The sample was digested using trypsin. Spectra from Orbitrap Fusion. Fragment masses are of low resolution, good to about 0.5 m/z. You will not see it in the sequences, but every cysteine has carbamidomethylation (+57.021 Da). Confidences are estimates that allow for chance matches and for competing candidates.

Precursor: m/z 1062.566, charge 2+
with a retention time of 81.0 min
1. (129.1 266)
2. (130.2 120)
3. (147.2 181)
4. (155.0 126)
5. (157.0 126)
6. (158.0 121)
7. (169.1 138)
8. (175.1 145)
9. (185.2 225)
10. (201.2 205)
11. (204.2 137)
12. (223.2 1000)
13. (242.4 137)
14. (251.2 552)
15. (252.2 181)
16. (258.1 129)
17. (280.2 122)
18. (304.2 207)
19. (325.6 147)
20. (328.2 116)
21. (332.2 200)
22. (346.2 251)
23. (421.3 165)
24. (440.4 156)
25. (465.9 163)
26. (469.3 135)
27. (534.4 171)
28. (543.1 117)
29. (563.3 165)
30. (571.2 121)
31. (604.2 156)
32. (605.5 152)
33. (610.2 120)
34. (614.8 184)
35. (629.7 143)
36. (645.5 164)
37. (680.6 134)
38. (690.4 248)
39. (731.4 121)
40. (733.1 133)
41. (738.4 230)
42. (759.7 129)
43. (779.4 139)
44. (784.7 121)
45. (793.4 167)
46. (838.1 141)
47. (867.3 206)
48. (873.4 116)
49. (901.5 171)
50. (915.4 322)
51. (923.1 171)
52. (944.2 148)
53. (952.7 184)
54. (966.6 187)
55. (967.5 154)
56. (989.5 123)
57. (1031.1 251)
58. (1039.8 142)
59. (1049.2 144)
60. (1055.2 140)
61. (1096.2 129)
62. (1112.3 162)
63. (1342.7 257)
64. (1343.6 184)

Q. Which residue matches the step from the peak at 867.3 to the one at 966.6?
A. Subtraction gives 99.3, which matches the residue mass of valine (V) (99.1).

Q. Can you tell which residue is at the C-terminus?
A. K = lysine.

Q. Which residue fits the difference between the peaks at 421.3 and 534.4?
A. The interval measures 113.1 and matches leucine or isoleucine (L/I), residue mass 113.1.

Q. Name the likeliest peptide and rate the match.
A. HILGLGVSGPQVVEGWYGQK [0.99]

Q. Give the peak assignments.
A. y_1 (147.2); y_3 (332.2); y_6 (738.4); y_7 (867.3); y_8 (966.6); b_2 (251.2); b_4 (421.3); b_5 (534.4); b_7 (690.4); y_1-H2O (129.1); b_3-H2O (346.2); a_2 (223.2); a_6 (563.3)

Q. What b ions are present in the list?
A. b2, b4, b5 and b7.

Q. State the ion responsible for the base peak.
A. The peak at m/z 223.2 is a_2: the first 2 residues (HI), charge 1+, minus CO.